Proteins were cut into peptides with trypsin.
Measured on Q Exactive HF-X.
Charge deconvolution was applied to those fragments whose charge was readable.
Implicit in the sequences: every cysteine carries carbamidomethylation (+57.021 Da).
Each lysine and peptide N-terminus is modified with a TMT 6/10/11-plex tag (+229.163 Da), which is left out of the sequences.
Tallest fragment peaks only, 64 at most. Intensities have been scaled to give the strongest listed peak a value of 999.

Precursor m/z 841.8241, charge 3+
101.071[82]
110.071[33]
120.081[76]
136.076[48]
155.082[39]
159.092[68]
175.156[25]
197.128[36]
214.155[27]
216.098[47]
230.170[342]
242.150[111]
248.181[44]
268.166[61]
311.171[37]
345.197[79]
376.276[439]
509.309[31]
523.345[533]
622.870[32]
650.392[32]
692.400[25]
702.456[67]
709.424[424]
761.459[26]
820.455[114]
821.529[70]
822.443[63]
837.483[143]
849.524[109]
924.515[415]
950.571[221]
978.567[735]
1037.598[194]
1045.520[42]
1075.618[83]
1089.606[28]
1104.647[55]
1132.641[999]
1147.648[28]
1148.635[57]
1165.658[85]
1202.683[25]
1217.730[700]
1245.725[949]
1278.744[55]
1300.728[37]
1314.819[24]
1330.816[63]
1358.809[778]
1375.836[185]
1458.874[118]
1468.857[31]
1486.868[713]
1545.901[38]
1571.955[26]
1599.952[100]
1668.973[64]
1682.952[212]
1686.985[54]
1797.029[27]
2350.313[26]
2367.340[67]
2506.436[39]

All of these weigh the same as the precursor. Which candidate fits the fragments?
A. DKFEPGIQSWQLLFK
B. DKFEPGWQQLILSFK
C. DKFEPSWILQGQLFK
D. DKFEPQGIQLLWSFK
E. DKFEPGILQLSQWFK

Option E. Tally of matched b and y ions: 11 for A, 9 for B, 8 for C, 8 for D and 20 for E.

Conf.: very high
Annotated peaks: b6 (1132.64); b7 (1245.73); b8 (1358.81); b4 (978.57); b9 (1486.87); a7 (1217.73); y2 (523.35); y1 (376.28); y3 (709.42); y5 (924.52); tag ion (230.17); a4 (950.57); y6 (1037.60); y4 (837.48); a9 (1458.87); y4-NH3 (820.46); internal LQ (242.15); b3 (849.52); b10 (1599.95); y7 (1165.66); b5 (1075.62); imm Q (101.07); b1 (345.20); imm F (120.08); a3 (821.53); imm W (159.09); b2 (702.46); b11-H2O (1668.97); a8 (1330.82); internal PGI (268.17); y7-NH3 (1148.64); y8 (1278.74); a6 (1104.65); b11 (1686.99); internal SQ (216.10); internal PG (155.08); y11 (1545.90); internal PGILQ (509.31); b9-H2O (1468.86); y7-H2O (1147.65); b12-H2O (1797.03); internal LQ-CO (214.16); a10 (1571.96); y3-NH3 (692.40)